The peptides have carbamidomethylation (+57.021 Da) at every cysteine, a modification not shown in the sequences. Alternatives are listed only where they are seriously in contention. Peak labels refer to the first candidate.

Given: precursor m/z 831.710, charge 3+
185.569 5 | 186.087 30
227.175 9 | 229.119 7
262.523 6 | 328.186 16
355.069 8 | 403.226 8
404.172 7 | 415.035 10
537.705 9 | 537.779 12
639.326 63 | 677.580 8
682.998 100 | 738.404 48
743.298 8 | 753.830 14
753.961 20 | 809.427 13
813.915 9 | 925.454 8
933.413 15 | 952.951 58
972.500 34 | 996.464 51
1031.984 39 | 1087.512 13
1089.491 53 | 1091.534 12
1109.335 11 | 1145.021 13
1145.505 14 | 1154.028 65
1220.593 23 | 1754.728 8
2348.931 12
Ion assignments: 639.33 [y5], 738.40 [y6 +V], 809.43 [y7 +A], 972.50 [y8 +Y], 1087.51 [y9 +D], 952.95 [y16++], 996.46 [y17++ +S], 1031.98 [y18++ +A], 1089.49 [y19++ +D], 1154.03 [y20++ +E], 186.09 [b2 +GQ], 1754.73 [b16], 1145.02 [y20-H2O++], 1145.51 [y20-NH3++]
Matches:
#1 GQEDASPDRFSNTDYAVGYMLR at M+1 | 90%
Mods: none | Formula: C106H158N30O38S | Intensity explained: 60% | Backbone bonds with an ion: 10 of 21 | Precursor neutral mass: 2492.108 Da (M+1 peak) | Residues whose order the peaks leave open: G1-Q2, P7-T13, G18-R22

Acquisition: Origin (species): Homo sapiens. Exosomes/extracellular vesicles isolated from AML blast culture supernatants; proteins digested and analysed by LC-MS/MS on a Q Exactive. Proteins were cut into peptides with trypsin. Fragmentation method: HCD.